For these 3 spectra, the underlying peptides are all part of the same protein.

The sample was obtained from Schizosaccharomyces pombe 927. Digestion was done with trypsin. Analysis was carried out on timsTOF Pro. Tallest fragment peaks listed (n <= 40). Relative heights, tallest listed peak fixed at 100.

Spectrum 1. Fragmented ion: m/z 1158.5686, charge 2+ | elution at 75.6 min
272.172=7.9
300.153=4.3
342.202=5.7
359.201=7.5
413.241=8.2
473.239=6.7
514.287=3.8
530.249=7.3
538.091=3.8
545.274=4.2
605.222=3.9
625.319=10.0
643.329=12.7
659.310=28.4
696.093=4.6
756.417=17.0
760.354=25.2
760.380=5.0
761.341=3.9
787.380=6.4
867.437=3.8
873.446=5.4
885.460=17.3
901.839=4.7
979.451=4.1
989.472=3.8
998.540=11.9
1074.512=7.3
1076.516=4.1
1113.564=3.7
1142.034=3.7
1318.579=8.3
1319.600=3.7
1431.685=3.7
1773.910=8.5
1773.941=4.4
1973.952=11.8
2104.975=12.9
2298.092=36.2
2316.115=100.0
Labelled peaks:
  272.17 y(2)
  300.15 internal-VEA
  342.20 b(3)
  359.20 y(3)
  413.24 b(4)
  473.24 y(4)
  514.29 b(5)
  625.32 b(6)-H2O
  643.33 b(6)
  659.31 y(6)
  756.42 b(7)
  760.35 y(7)
  867.44 b(8)-H2O
  873.45 y(8)
  885.46 b(8)
  979.45 y(18)-NH3(2+)
  998.54 b(9)
  1074.51 y(10)
  1113.56 b(10)
  1318.58 y(12)
  1431.69 y(13)
  2316.12 precursor
Top candidate: IVEATELEIDESNLTGENSPR [99%]

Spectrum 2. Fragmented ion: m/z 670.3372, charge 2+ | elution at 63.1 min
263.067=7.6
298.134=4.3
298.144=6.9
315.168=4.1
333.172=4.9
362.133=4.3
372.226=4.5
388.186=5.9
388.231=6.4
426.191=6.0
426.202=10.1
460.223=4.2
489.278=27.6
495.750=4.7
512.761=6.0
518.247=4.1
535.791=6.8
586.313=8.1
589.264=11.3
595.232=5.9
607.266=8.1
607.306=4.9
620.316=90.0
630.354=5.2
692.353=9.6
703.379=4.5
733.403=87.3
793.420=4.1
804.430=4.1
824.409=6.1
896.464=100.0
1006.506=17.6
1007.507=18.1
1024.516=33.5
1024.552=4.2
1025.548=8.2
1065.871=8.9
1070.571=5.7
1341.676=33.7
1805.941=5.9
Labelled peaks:
  298.14 b(3)-H2O
  315.17 internal-SVQ
  388.23 y(4)
  426.20 b(4)-H2O
  489.28 y(5)
  512.76 y(9)(2+)
  589.26 b(5)-H2O
  607.27 b(5)
  620.32 y(6)
  733.40 y(7)
  896.46 y(8)
  1006.51 y(9)-H2O
  1007.51 y(9)-NH3
  1024.52 y(9)
Top candidate: ESVQYLMTGGVR [99%]

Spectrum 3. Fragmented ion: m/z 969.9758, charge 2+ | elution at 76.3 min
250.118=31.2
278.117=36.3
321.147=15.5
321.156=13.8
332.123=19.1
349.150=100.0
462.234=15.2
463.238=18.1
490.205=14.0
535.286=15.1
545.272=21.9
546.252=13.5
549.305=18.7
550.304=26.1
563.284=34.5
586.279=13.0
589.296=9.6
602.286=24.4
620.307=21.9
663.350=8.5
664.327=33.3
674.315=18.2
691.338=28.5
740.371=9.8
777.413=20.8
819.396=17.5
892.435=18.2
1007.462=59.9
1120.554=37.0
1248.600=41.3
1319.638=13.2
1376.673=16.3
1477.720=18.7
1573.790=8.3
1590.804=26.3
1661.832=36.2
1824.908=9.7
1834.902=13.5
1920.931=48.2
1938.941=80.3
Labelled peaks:
  250.12 a(2)
  278.12 b(2)
  321.16 a(3)
  332.12 b(3)-NH3
  349.15 b(3)
  462.23 b(4)
  535.29 a(5)
  545.27 b(5)-H2O
  546.25 b(5)-NH3
  549.31 y(5)
  563.28 b(5)
  602.29 b(6)-H2O
  620.31 b(6)
  663.35 a(7)
  664.33 y(6)
  674.32 b(7)-NH3
  691.34 b(7)
  777.41 y(7)
  819.40 b(8)
  892.44 y(8)
  1007.46 y(9)
  1120.55 y(10)
  1248.60 y(11)
  1319.64 y(12)
  1376.67 y(13)
  1477.72 y(14)
  1573.79 y(15)-NH3
  1590.80 y(15)
  1661.83 y(16)
  1824.91 y(17)
  1938.94 precursor
Top candidate: NYALTGAQLDDLDSSSLR [99%]

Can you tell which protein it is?
Calcium-transporting ATPase 1 (pmr1, O59868).

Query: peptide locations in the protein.
IVEATELEIDESNLTGENSPR (156-176), ESVQYLMTGGVR (530-541), NYALTGAQLDDLDSSSLR (574-591).

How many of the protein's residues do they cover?
The sequence coverage is 51 of 899 residues, equal to 6%.